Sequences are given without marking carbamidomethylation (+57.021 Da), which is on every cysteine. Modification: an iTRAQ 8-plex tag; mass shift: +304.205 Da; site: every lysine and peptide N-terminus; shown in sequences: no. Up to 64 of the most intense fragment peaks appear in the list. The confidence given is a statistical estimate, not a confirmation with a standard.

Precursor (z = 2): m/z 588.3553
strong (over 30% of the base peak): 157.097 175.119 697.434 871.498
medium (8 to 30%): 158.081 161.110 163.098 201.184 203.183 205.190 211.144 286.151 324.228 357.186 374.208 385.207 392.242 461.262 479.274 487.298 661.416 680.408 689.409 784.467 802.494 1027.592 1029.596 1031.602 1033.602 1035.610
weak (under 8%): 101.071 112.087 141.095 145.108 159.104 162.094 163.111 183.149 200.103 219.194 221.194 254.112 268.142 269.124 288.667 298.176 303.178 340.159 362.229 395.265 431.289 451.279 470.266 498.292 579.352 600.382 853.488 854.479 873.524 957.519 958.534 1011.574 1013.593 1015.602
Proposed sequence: SSPLLAQR
Confidence in the match: 99%
Chemical formula: C44[13C]7H90N15[15N]O15
Calculated mass: 1174.6977 Da
Error: -1.4 ppm
Matched intensity: 42%
Cleavages seen: 7 of 7
From protein: Transmembrane protein (PTTT1_LOCUS18944, A0A8J9SUI1)
Organism: Phaeodactylum tricornutum
Peak annotations:
  175.119 y1
  697.434 y6
  689.409 b4
  479.274 b2
  784.467 y7
  392.242 b1
  286.151 y2-17
  461.262 b2-18
  324.228 int. PLL
  374.208 y3
  487.298 y4
  357.186 y3-17
  661.416 a4
  802.494 b5
  680.408 y6-17
  600.382 y5
  298.176 int. SPL
  303.178 y2
  395.265 int. PLLA
  112.087 R-17 immonium
  873.524 b6
  451.279 a2
  470.266 y4-17
  579.352 prec-18(2+)
  101.071 Q immonium

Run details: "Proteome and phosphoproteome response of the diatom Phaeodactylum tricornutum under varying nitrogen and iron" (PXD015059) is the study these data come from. Sample from Phaeodactylum tricornutum. Conditions of this sample: material: cells. The protease here was trypsin. Note that the instrument was LTQ Orbitrap Velos.